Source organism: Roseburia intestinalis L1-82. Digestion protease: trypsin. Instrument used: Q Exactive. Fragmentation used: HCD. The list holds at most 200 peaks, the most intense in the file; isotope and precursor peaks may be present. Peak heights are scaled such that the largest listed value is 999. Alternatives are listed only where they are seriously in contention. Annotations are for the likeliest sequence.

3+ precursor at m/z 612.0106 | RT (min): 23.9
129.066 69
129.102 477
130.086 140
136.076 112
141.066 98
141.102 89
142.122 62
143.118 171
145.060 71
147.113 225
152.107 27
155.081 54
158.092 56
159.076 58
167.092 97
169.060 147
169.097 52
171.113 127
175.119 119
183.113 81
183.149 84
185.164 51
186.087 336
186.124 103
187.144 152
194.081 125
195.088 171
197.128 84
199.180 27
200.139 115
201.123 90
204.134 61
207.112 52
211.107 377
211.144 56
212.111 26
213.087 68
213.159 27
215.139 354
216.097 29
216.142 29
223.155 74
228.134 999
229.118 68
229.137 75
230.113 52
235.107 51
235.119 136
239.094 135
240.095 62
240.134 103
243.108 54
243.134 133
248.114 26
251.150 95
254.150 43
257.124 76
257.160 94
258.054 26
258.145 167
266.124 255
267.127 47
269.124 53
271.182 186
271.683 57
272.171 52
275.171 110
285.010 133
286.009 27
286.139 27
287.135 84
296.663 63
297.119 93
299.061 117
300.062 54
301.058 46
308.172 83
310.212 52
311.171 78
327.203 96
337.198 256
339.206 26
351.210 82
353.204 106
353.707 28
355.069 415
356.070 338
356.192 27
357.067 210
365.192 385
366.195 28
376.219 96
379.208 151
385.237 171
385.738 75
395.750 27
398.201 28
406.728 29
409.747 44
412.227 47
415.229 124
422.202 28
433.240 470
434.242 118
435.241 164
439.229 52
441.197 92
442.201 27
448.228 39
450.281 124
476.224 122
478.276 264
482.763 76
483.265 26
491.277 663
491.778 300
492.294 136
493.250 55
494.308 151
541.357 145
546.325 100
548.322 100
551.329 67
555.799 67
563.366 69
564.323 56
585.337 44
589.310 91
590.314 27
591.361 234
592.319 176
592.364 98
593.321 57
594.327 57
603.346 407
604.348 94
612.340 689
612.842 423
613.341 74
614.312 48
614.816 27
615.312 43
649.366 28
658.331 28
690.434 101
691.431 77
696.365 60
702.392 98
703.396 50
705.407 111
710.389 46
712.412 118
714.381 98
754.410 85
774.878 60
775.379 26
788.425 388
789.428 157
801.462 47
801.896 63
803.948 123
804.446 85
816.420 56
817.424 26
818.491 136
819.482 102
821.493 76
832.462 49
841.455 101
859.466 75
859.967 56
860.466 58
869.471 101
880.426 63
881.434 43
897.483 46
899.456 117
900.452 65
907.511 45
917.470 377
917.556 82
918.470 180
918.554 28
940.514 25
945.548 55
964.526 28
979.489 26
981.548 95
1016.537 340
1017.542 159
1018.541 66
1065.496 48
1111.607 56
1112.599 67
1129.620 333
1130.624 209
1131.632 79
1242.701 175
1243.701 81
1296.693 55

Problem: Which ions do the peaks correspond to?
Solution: y(1) +K (147.113) | y(2) +Q (275.171) | y(3) +T (376.219) | y(4) +G (433.240) | y(5) +I (546.325) | y(6) +G (603.346) | y(8) +GQ (788.425) | y(9) +E (917.470) | y(10) +V (1016.537) | y(11) +L (1129.620) | y(12) +I (1242.701) | y(15)^2 +AGH (754.410) | y(16)^2 +V (803.948) | b(2) +VQ (228.134) | b(3) +V (327.203) | b(6) +AGH (592.319) | b(6)^2 (296.663) | b(7) +I (705.407) | b(7)^2 (353.204) | b(8) +L (818.491) | b(8)^2 (409.747) | b(9) +V (917.556) | y(1)-H2O (129.102) | y(1)-NH3 (130.086) | y(2)-H2O (257.160) | y(2)-NH3 (258.145) | y(4)-H2O (415.229) | y(6)-H2O (585.337) | y(7)-NH3 (714.381) | y(9)-H2O (899.456) | y(11)-H2O (1111.607) | y(11)-NH3 (1112.599) | y(14)-NH3^2 (710.389) | y(17)-NH3^2 (859.466) | b(2)-NH3 (211.107) | b(8)-NH3 (801.462) | b(9)-H2O^2 (450.281) | a(2) (200.139) | a(6) (564.323) | internal-GQG (243.108) | internal-AGH (266.124) | internal-GTQ-H2O (269.124) | internal-VEG (286.139) | internal-GTQ (287.135) | internal-GHI (308.172) | internal-QVAG (356.192) | internal-VAGH (365.192) | internal-AGHI (379.208) | b(2)-NH3 iso1 (212.111) | b(2) iso1 (229.137) | internal-AGH iso1 (267.127) | b(7)^2 iso1 (353.707) | internal-VAGH iso1 (366.195) | y(4) iso1 (434.242) | b(6) iso1 (593.321) | y(6) iso1 (604.348) | y(8) iso1 (789.428) | y(16)^2 iso1 (804.446) | y(17)-NH3^2 iso1 (859.967) | y(17)-NH3^2 iso2 (860.466) | y(9)-H2O iso1 (900.452) | y(9) iso1 (918.470) | b(9) iso1 (918.554) | y(10) iso1 (1017.542) | y(10) iso2 (1018.541) | y(11) iso1 (1130.624) | y(11) iso2 (1131.632) | y(12) iso1 (1243.701)

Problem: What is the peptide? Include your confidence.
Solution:
1. VQVAGHILVEGQGIGTQK, 0.99

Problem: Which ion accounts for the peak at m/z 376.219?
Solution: The ion at m/z 376.219 is y(3), corresponding to the last 3 residues (TQK), charge 1+.

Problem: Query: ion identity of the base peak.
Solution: Peak at m/z 228.134, assigned b(2): the first 2 residues (VQ), charge 1+.

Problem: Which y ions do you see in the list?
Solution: y1, y2, y3, y4, y5, y6, y8, y9, y10, y11, y12, y15 and y16.

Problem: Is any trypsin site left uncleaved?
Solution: There are none.